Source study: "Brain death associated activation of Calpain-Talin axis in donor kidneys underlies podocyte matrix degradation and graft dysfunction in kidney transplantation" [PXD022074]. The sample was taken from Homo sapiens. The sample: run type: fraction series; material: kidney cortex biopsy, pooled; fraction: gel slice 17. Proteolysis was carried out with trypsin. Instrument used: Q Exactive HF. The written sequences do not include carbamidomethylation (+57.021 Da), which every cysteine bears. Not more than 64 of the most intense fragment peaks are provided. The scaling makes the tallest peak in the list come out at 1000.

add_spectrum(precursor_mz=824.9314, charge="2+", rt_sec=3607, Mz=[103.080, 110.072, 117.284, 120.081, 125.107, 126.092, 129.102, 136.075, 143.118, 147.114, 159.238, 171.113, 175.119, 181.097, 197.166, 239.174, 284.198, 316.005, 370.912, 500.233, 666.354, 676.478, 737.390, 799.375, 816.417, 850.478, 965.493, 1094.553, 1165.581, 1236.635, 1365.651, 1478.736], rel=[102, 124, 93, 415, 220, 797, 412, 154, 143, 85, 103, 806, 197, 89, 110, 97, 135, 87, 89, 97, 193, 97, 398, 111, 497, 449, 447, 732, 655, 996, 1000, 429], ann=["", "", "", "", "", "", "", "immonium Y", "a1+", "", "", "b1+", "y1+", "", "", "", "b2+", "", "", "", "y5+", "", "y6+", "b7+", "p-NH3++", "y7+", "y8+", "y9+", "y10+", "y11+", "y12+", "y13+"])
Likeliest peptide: (ac)-KLEAAEDIAYQLSR - 90%
Formula: C72H117N19O25
Theoretical neutral mass: 1647.8468 Da
Explained intensity: 71%
Species: Homo sapiens
Precursor neutral mass: 1647.848 Da
Order not shown by the fragments: Y10-S13